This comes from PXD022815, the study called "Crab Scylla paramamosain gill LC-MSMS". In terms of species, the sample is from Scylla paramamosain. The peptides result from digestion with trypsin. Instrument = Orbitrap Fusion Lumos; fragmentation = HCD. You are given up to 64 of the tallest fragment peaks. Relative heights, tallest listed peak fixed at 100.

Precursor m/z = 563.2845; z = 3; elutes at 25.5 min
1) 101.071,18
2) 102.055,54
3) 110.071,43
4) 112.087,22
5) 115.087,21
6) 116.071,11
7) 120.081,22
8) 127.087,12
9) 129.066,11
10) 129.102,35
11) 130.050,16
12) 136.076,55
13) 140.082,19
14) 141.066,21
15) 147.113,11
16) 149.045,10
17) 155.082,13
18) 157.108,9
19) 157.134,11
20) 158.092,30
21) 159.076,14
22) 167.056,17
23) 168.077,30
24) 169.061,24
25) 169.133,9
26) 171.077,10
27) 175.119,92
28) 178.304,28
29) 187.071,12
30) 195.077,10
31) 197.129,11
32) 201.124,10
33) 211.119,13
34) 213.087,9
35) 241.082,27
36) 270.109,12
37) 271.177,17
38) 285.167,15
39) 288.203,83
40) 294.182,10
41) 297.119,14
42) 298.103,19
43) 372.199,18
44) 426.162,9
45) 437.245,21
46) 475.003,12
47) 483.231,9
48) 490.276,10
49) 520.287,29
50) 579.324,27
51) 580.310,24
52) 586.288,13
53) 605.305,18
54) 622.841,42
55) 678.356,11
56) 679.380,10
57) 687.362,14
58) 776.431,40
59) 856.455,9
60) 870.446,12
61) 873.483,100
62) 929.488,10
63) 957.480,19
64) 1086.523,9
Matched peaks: 175.12: y1 | 288.20: y2 | 580.31: y4 | 679.38: y5 | 776.43: y6 | 873.48: y7 | 437.25: y7(2+) | 579.32: y10(2+) | 622.84: y11(2+) | 687.36: y12(2+) | 157.11: y1-H2O | 271.18: y2-NH3 | 856.46: y7-NH3 | 678.36: y12-H2O(2+) | 168.08: b2-H2O | 169.06: b2-NH3 | 297.12: b3-H2O | 298.10: b3-NH3 | 426.16: b4-H2O | 101.07: a1 | 158.09: a2 | 129.07: int(GA) | 159.08: int(GE-CO) | 169.13: int(PV-CO) | 187.07: int(GE) | 197.13: int(PV) | 285.17: int(GAR) | 294.18: int(PPV) | 372.20: int(SGAR) | 586.29: int(PPVYE) | 102.06: E immonium | 112.09: R-NH3 immonium | 136.08: Y immonium
Assignment: QGEESGARPPVYELR [99%]
Elemental formula: C72H114N22O25; Error: -0.5 ppm; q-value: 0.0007; Protein match: NIPSNAP domain-containing protein (O3P69_004541, A0AAW0UCF5); Position in protein: 35-49; Measured neutral mass: 1686.832 Da